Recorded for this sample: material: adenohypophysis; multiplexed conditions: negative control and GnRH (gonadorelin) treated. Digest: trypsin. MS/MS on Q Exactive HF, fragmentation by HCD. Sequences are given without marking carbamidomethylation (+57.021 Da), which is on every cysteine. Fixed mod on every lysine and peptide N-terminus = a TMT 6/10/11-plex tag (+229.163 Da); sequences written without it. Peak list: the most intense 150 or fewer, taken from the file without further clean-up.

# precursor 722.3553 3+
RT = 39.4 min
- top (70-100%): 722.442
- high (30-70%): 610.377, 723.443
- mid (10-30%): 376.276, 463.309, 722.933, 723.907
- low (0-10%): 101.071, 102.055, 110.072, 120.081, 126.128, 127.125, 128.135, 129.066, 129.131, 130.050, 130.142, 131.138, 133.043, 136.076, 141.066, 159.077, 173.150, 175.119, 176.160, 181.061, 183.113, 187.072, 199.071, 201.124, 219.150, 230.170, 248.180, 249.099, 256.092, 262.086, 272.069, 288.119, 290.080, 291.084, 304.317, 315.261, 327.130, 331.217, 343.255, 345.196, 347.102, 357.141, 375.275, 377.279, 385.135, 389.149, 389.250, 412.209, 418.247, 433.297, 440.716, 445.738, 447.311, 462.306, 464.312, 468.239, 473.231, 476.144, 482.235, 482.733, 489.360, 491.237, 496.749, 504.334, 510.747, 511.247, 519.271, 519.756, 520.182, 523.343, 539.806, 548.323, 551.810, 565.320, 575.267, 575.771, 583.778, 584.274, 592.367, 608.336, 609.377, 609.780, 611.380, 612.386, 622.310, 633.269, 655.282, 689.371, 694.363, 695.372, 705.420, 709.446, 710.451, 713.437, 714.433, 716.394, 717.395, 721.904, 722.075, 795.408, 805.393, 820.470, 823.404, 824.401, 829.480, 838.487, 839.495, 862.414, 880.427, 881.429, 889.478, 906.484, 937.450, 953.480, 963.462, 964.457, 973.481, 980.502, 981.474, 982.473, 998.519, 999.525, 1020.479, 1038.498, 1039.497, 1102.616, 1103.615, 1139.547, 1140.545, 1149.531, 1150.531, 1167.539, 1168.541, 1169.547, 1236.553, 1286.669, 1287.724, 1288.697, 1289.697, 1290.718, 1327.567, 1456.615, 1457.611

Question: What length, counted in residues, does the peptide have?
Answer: 15 amino acid residues.

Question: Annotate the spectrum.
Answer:
| m/z | ion |
|---|---|
| 376.276 | y1 +K |
| 463.309 | y2 +S |
| 610.377 | y3 +F |
| 709.446 | y4 +V |
| 838.487 | y5 +E |
| 998.519 | y6 +C |
| 331.217 | b1 +T |
| 418.247 | b2 +S |
| 565.320 | b3 +F |
| 694.363 | b4 +E |
| 823.404 | b5 +E |
| 880.427 | b6 +G |
| 981.474 | b7 +T |
| 1038.498 | b8 +G |
| 1167.539 | b9 +E |
| 1327.567 | b10 +C |
| 1456.615 | b11 +E |
| 592.367 | y3-H2O |
| 820.470 | y5-H2O |
| 980.502 | y6-H2O |
| 805.393 | b5-H2O |
| 862.414 | b6-H2O |
| 963.462 | b7-H2O |
| 1020.479 | b8-H2O |
| 1149.531 | b9-H2O |
| 795.408 | a5 |
| 953.480 | a7 |
| 1139.547 | a9 |
| 141.066 | GT-H2O internal |
| 159.077 | GT internal |
| 187.072 | EG internal |
| 262.086 | EC-CO internal |
| 272.069 | EC-H2O internal |
| 288.119 | EGT internal |
| 290.080 | EC internal |
| 347.102 | GEC internal |
| 389.149 | CEV internal |
| 476.144 | GECE internal |
| 102.055 | immonium E |
| 120.081 | immonium F |
| 133.043 | immonium C(cam) |
| 230.170 | whole tag |
| 126.128 | reporter |
| 127.125 | reporter |
| 128.135 | reporter |
| 129.131 | reporter |
| 130.142 | reporter |
| 131.138 | reporter |
| 291.084 | EC internal M+1 |
| 377.279 | y1 M+1 |
| 464.312 | y2 M+1 |
| 611.380 | y3 M+1 |
| 612.386 | y3 M+2 |
| 695.372 | b4 M+1 |
| 710.451 | y4 M+1 |
| 824.401 | b5 M+1 |
| 839.495 | y5 M+1 |
| 881.429 | b6 M+1 |
| 964.457 | b7-H2O M+1 |
| 982.473 | b7 M+1 |
| 999.525 | y6 M+1 |
| 1039.497 | b8 M+1 |
| 1140.545 | a9 M+1 |
| 1150.531 | b9-H2O M+1 |
| 1168.541 | b9 M+1 |
| 1169.547 | b9 M+2 |
| 1457.611 | b11 M+1 |

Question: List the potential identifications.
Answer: TSFEEGTGECEVFSK
Confidence: almost certain

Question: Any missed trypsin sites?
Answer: No site was missed.